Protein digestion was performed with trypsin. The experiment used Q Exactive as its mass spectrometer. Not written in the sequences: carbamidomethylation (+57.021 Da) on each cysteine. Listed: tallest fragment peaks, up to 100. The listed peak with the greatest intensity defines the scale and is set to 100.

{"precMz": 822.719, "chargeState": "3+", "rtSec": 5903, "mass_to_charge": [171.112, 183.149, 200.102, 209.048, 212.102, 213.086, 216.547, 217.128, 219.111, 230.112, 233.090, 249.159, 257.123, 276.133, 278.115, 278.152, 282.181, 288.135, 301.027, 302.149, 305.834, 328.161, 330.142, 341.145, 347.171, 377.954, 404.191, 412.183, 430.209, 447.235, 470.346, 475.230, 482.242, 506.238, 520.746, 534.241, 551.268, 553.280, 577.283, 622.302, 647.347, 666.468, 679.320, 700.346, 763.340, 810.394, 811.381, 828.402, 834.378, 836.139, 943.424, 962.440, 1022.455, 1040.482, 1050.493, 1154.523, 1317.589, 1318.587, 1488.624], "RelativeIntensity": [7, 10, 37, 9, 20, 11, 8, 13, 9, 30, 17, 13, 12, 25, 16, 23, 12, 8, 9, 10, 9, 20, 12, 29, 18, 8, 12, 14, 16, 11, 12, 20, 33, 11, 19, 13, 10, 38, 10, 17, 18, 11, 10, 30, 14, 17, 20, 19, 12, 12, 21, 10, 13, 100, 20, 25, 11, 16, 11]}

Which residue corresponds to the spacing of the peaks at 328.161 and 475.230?
Gap: 147.069 | Match: phenylalanine (F) | Residue mass: 147.068

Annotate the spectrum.
278.152: y2, 482.242: y4, 553.280: y5, 700.346: y6, 828.402: y7, 943.424: y8, 1040.482: y9, 520.746: y9++, 1154.523: y10, 1317.589: y11, 200.102: b3, 328.161: b4, 475.230: b5, 622.302: b6, 1050.493: b10, 811.381: y7-NH3, 834.378: b8-NH3, 962.440: b9-NH3, 447.235: a5, 171.112: int AV, 212.102: int NP, 213.086: int PD, 219.111: int FA, 230.112: int QT, 257.123: int GAQ, 276.133: int QF, 278.115: int YN, 341.145: int PDQ, 347.171: int AQF, 404.191: int GAQF, 1318.587: y11 isotope

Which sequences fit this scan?
  AGAQFFQTQAVYNPDQFAGFMK | 0.99

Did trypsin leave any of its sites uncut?
Zero.

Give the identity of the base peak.
Identity of m/z 1040.482: y9 - the last 9 residues (PDQFAGFMK), charge 1+.